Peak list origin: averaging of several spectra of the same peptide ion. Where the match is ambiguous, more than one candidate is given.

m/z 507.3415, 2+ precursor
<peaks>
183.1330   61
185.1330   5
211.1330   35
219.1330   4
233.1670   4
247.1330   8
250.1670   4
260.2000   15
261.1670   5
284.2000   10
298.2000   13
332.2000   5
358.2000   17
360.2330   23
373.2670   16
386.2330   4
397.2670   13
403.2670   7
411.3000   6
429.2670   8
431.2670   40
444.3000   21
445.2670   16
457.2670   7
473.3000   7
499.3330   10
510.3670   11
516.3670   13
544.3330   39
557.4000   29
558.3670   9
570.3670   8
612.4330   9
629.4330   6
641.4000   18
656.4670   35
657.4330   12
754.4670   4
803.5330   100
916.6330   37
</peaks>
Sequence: PLFVLALLK 99%
Modifications: none
Monoisotopic mass: 1012.6685 Da
Order not shown by the fragments: L8-K9
Annotated peaks: 260.2000 (y2) | 373.2670 (y3) | 444.3000 (y4) | 557.4000 (y5) | 656.4670 (y6) | 803.5330 (y7) | 916.6330 (y8) | 358.2000 (b3) | 457.2670 (b4) | 570.3670 (b5) | 641.4000 (b6) | 754.4670 (b7) | 284.2000 (internal VLA) | 411.3000 (internal LALL) | 431.2670 (internal FVLA)

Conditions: The biological material was derived from Rattus norvegicus. Precursor fragmentation: CID.